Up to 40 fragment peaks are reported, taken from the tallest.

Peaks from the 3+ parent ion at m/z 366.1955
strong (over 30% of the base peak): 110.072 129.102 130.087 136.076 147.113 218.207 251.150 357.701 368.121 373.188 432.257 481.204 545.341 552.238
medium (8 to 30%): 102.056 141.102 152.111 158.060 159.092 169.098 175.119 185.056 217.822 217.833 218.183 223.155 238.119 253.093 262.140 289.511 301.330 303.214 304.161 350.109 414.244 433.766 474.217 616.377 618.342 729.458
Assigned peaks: y1 (147.113) | y2 (303.214) | y2 2+ (152.111) | y3 (432.257) | y4 (545.341) | y5 (616.377) | y6 (729.458) | y7 2+ (433.766) | y7 3+ (289.511) | b3 (368.121) | b4 (481.204) | b5 (552.238) | y1-H2O (129.102) | y1-NH3 (130.087) | y3-H2O (414.244) | b3-H2O (350.109) | internal HL-CO (223.155) | internal HL (251.150) | internal N(deam)H (253.093) | E immonium (102.056) | H immonium (110.072)
Assignment: DN(deam)HLAIERK (confidence 98%)
PTMs: deamidation on N2; Theoretical neutral mass: 1095.5673 Da; Precursor mass error: -2.4 ppm; Bonds covered: 7 of 8; Protein: Band 4.1-like protein 1 (Epb41l1, Q9Z2H5); Location: 596-604; Measured neutral mass: 1095.565 Da

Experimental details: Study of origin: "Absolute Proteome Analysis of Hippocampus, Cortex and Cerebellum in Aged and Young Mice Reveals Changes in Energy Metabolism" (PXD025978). The sample comes from Mus musculus. Experimental condition: strain: C57BL/10J; extract: SDS lysate, MED FASP LysC and trypsin digest. Digestion protease: trypsin. The fragmentation method was HCD, and the measurements were made on Q Exactive HF.